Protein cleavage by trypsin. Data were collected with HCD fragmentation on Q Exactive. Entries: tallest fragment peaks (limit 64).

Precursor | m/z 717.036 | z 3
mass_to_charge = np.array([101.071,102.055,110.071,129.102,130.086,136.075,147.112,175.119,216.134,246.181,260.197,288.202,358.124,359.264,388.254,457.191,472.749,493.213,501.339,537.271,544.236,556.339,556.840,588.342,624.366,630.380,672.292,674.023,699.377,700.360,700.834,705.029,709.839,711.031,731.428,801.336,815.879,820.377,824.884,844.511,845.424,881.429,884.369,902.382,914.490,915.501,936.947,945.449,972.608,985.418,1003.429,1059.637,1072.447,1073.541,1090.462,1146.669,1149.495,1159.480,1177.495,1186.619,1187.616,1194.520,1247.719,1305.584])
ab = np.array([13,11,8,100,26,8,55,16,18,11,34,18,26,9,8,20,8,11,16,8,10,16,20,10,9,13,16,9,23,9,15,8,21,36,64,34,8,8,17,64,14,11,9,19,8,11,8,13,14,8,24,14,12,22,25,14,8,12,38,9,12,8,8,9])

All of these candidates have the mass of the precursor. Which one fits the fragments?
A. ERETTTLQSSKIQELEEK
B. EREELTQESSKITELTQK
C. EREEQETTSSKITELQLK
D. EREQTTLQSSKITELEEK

Choice C, EREEQETTSSKITELQLK. Counting the matched b and y ions gives 1 for A, 2 for B, 24 for C and 3 for D.

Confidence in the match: very strong
Ions assigned:
101.071,immonium Q
102.055,a_1
129.102,y_1-H2O
130.086,y_1-NH3
147.112,y_1
216.134,int. SK
260.197,y_2
388.254,y_3
493.213,b_8-H2O^2
501.339,y_4
544.236,b_4
624.366,y_11^2
630.380,y_5
672.292,b_5
674.023,y_17^3
700.834,b_12-H2O^2
709.839,b_12^2
711.031,p-H2O^3
731.428,y_6
801.336,b_6
815.879,b_14-H2O^2
824.884,b_14^2
844.511,y_7
881.429,b_15^2
884.369,b_7-H2O
902.382,b_7
936.947,b_16-NH3^2
945.449,b_16^2
972.608,y_8
985.418,b_8-H2O
1003.429,b_8
1059.637,y_9
1072.447,b_9-H2O
1090.462,b_9
1146.669,y_10
1149.495,a_10
1159.480,b_10-H2O
1177.495,b_10
1247.719,y_11
1305.584,b_11